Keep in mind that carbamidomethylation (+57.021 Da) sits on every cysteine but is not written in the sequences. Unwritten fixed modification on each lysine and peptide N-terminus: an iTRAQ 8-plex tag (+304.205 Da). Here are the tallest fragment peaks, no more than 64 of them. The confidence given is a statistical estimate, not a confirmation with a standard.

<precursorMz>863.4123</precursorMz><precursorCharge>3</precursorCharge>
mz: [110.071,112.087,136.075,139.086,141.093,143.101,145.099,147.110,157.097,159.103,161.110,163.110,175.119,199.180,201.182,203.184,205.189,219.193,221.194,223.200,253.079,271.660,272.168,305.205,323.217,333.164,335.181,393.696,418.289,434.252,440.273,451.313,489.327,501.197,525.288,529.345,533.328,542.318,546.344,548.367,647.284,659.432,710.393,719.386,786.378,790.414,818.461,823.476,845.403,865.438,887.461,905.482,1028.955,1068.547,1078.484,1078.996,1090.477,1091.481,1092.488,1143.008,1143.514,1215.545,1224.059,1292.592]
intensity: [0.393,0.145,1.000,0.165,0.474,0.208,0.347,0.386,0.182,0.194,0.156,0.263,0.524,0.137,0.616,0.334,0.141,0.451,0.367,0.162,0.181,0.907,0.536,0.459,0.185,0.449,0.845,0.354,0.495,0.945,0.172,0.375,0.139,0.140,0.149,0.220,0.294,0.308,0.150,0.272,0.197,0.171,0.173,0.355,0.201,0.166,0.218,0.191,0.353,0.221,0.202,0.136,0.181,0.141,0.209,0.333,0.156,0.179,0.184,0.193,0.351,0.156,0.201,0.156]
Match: EVGEVSYVEMFNDENNRPR, high, 99%
Molecular formula: C103[13C]7H170N31[15N]O38S | Mass error: -5.0 ppm | Matched intensity: 33% | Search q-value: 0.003 | Protein match: Putative heterogeneous nuclear ribonucleoprotein M-like isoform X1 (C7M84_020317, A0A3R7SHU0) | Residues: 90-108 | Species: Penaeus vannamei
Assignments: 175.119 -> y1+ +R; 272.168 -> y2+ +P; 542.318 -> y4+ +NR; 271.660 -> y4++; 1292.592 -> y10+; 434.252 -> b1+ +E; 533.328 -> b2+ +V; 719.386 -> b4+ +GE; 818.461 -> b5+ +V; 905.482 -> b6+ +S; 1068.547 -> b7+ +Y; 525.288 -> y4-NH3+; 1143.514 -> y9-H2O+; 887.461 -> b6-H2O+; 112.087 -> immonium R-NH3; 136.075 -> immonium Y

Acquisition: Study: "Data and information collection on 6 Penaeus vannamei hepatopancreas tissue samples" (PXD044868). Organism of origin: Penaeus vannamei. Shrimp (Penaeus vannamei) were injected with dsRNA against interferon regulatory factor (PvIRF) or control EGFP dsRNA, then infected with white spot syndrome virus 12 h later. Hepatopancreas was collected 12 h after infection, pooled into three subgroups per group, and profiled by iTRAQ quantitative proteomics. Hepatopancreas protein extraction, iTRAQ labelling of pooled subgroups (3 per group), LC-MS/MS on a Q Exactive HF. Experimental condition: material: hepatopancreas; treatment: white spot syndrome virus infection; time: 12 h post infection. Protease used: trypsin. Tandem mass spectra were obtained on Q Exactive HF.